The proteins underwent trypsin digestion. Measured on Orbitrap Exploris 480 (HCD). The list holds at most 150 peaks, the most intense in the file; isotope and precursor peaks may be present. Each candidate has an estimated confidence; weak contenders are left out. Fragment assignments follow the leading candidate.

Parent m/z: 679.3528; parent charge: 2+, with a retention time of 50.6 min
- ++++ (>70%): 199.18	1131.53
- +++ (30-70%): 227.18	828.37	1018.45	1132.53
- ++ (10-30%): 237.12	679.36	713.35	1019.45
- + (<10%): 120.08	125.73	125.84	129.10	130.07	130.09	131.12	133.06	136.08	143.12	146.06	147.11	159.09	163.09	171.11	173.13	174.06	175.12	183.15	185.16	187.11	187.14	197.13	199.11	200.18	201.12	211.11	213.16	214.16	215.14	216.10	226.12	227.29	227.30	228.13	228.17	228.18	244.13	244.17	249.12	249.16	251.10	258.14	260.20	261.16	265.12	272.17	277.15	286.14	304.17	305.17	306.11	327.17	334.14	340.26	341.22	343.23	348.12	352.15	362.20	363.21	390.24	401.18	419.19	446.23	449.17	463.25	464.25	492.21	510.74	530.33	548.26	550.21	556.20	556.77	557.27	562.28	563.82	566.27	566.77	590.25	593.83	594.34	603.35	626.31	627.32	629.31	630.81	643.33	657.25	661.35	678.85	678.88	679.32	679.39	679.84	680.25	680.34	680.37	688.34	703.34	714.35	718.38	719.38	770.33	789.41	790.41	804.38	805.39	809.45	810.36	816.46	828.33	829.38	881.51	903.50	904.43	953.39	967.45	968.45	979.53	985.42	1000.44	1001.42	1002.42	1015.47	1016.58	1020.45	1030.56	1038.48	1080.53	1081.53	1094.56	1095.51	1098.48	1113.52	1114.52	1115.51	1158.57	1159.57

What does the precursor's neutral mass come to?
That works out to 1356.691 Da: (m/z − 1.00728) × 2.

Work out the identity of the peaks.
147.11 -> y1, 261.16 -> y2, 362.20 -> y3, 463.25 -> y4, 626.31 -> y5, 713.35 -> y6, 828.37 -> y7, 1018.45 -> y8, 1131.53 -> y9, 566.27 -> y9++, 227.18 -> b2, 340.26 -> b3, 530.33 -> b4, 129.10 -> y1-H2O, 130.09 -> y1-NH3, 244.13 -> y2-NH3, 446.23 -> y4-NH3, 810.36 -> y7-H2O, 1000.44 -> y8-H2O, 1001.42 -> y8-NH3, 1113.52 -> y9-H2O, 557.27 -> y9-H2O++, 199.18 -> a2, 216.10 -> int(TN), 237.12 -> int(YT-CO), 251.10 -> int(SY), 265.12 -> int(YT), 304.17 -> int(IW[+3.9949]), 306.11 -> int(W[+3.9949]D), 334.14 -> int(SYT-H2O), 352.15 -> int(SYT), 419.19 -> int(IW[+3.9949]D), 556.20 -> int(W[+3.9949]DSY), 136.08 -> imm(Y), 159.09 -> imm(W), 200.18 -> a2 isotope, 305.17 -> int(IW[+3.9949]) isotope, 363.21 -> y3 isotope, 464.25 -> y4 isotope, 566.77 -> y9++ isotope, 627.32 -> y5 isotope, 714.35 -> y6 isotope, 829.38 -> y7 isotope, 1002.42 -> y8-NH3 isotope, 1019.45 -> y8 isotope, 1020.45 -> y8 2nd isotope, 1132.53 -> y9 isotope

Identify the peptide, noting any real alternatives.
LIIW[+3.9949]DSYTTNK [strong, 90%]

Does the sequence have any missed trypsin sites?
Missed cleavages: none.

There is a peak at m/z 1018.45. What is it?
It is y8 at m/z 1018.45: the last 8 residues (WDSYTTNK), charge 1+.

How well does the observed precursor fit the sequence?
The computed m/z is 679.3535; the error is therefore -1.1 ppm.

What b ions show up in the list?
b2, b3 and b4.